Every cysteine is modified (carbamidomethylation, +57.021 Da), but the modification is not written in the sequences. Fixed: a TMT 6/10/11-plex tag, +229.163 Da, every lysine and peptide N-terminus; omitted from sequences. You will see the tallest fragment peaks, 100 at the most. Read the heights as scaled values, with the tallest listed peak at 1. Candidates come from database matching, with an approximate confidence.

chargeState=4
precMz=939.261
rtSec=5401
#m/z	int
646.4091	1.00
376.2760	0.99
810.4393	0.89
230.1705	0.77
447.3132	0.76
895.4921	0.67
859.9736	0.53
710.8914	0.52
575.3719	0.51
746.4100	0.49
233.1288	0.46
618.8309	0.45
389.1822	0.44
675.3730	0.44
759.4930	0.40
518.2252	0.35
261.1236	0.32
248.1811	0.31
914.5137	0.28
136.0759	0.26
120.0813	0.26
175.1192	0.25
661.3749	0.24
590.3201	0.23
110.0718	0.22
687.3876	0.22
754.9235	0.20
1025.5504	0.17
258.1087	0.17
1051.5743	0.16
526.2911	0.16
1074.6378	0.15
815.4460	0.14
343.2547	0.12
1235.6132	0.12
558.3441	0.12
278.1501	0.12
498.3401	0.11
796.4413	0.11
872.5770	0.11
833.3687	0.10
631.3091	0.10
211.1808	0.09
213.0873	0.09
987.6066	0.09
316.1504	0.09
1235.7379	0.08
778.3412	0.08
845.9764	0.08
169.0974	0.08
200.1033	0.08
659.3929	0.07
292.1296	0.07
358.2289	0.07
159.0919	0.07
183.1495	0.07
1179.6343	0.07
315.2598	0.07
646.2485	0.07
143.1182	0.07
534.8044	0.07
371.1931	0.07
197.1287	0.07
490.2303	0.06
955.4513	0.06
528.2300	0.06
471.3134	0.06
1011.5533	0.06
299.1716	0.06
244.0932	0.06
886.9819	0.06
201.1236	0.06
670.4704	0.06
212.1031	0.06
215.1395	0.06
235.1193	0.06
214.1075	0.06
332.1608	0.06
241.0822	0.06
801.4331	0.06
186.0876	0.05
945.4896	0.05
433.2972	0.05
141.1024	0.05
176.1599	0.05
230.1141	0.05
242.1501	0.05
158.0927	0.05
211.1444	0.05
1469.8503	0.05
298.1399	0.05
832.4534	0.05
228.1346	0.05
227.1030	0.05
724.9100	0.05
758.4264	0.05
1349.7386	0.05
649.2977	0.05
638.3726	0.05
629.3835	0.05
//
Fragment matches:
- y1 +K, 376.2760
- y2 +A, 447.3132
- y3 +Q, 575.3719
- y4 +A, 646.4091
- y5 +I, 759.4930
- y6 +L, 872.5770
- y7 +D, 987.6066
- y8 +S, 1074.6378
- b1 +Q, 358.2289
- b2 +L, 471.3134
- b4 +TD, 687.3876
- b6 +GA, 815.4460
- b7 +V, 914.5137
- b8 +H, 1051.5743
- b8^2, 526.2911
- b9 +Q, 1179.6343
- b9^2, 590.3201
- b10^2 +G, 618.8309
- b11 +I, 1349.7386
- b11^2, 675.3730
- b12^2 +A, 710.8914
- b13^2 +A, 746.4100
- b14^2 +Q, 810.4393
- b15^2 +V, 859.9736
- b16^2 +A, 895.4921
- b18^2 +PY, 1025.5504
- y3-NH3, 558.3441
- y4-NH3, 629.3835
- b14-H2O^2, 801.4331
- b16-NH3^2, 886.9819
- a4, 659.3929
- internal AP-CO, 141.1024
- internal QG-CO, 158.0927
- internal AP, 169.0974
- internal QG, 186.0876
- internal LT-H2O, 197.1287
- internal AQ, 200.1033
- internal LS, 201.1236
- internal LT, 215.1395
- internal QV, 228.1346
- internal QE-CO, 230.1141
- internal PY-CO, 233.1288
- internal GIA, 242.1501
- internal DGA, 244.0932
- internal QE, 258.1087
- internal PY, 261.1236
- internal YQ, 292.1296
- internal LSD-H2O, 298.1399
- internal QGI, 299.1716
- internal LSD, 316.1504
- internal APY, 332.1608
- internal QEL, 371.1931
- internal PYQ, 389.1822
- internal PYQE, 518.2252
- internal PYQEL, 631.3091
- internal PYPYQ, 649.2977
- internal PYPYQE, 778.3412
- immonium H, 110.0718
- immonium Y, 136.0759
- intact tag, 230.1705
What it could be: {"QLTDGAVHQGIAAQVAPYPYQELSDLIAQAK": "secure"}
Modified residues: only the fixed ones; Monoisotopic mass: 3753.0143 Da; Cleavages seen: 23 of 30; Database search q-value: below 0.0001; Precursor neutral mass: 3753.015 Da; Residues the ladder does not order: T3-D4, G5-A6, P17-Y18, P19-L23

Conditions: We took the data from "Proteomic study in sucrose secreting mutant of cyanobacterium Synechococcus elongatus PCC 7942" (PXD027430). Sample species: Synechococcus elongatus PCC 7942 = FACHB-805. Sample details: strain: PCC 7942. Digest: trypsin. MS/MS acquired on Q Exactive HF.